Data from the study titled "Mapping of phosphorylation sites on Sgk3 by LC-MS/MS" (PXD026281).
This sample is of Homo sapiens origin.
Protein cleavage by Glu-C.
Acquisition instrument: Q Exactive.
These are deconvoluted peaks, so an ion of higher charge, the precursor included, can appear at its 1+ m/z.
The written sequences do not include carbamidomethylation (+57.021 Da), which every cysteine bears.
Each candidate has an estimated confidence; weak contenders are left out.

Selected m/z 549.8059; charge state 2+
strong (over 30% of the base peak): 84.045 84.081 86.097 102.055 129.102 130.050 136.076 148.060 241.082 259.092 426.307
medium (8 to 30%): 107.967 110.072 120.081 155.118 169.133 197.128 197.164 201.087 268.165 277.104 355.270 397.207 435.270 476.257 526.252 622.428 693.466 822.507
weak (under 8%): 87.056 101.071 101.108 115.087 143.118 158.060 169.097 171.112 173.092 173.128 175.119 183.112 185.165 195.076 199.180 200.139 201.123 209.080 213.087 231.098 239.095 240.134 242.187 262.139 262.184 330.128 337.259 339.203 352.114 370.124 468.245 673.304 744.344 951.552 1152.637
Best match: KLIAPVAEEE
Certainty: very strong
Chemical formula: C49H83N11O17; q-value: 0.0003; Protein: L-lactate dehydrogenase B chain (LDHB, P07195); Observed mass: 1097.597 Da; Residues whose order the peaks leave open: K1-L2
Peak annotations:
  148.060 y1
  277.104 y2
  673.304 y6
  744.344 y7
  242.187 b2
  355.270 b3
  426.307 b4
  262.184 b5++
  622.428 b6
  693.466 b7
  822.507 b8
  951.552 b9
  130.050 y1-H2O
  259.092 y2-H2O
  337.259 b3-H2O
  101.108 a1
  143.118 internal-VA-CO
  169.097 internal-AP
  169.133 internal-PV-CO
  171.112 internal-VA
  173.092 internal-AE-CO
  197.128 internal-PV
  201.087 internal-AE
  268.165 internal-APV
  330.128 internal-AEE
  339.203 internal-APVA
  397.207 internal-PVAE
  526.252 internal-PVAEE
  84.045 Imm-E-H2O
  84.081 Imm-K-NH3
  86.097 Imm-L/I
  102.055 Imm-E